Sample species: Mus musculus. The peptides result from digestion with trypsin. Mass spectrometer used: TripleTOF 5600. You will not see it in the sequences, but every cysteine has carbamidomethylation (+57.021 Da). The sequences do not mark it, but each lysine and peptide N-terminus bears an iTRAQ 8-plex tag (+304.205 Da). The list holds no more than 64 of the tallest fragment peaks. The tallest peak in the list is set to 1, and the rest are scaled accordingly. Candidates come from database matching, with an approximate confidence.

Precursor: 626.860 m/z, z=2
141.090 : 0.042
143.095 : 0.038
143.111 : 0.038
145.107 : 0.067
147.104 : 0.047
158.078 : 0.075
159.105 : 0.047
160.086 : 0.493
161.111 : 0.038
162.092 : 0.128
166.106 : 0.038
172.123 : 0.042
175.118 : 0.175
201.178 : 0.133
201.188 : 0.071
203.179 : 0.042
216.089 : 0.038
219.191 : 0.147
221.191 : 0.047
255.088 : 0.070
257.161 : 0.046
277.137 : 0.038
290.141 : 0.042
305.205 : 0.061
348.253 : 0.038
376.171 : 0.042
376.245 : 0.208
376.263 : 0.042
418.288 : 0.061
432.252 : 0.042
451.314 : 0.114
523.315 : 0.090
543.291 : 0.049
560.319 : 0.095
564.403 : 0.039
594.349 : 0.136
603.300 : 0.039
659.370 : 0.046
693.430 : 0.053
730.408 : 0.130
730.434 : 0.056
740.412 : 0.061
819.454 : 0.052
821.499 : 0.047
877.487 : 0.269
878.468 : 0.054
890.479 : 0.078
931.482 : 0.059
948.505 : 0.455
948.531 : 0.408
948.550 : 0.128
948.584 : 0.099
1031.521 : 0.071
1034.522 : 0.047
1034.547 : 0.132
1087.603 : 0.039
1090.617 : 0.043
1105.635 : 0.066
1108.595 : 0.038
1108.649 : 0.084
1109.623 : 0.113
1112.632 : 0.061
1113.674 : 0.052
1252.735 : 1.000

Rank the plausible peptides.
AFAVQSAVR (0.90)

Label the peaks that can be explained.
877.487 is y8+, 376.245 is b1+, 175.118 is y1+, 594.349 is b3+, 730.408 is y7+, 560.319 is y5+, 523.315 is b2+, 693.430 is b4+, 543.291 is y5-NH3+, 257.161 is y2-NH3+, 659.370 is y6+, 432.252 is y4+, 348.253 is a1+

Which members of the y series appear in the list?
y1, y4, y5, y6, y7 and y8.

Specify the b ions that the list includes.
b1, b2, b3 and b4.

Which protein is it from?
MKIAA0187 protein (Bms1, Q6ZQH0), residues 47 to 55.

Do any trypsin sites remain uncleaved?
Count: 0.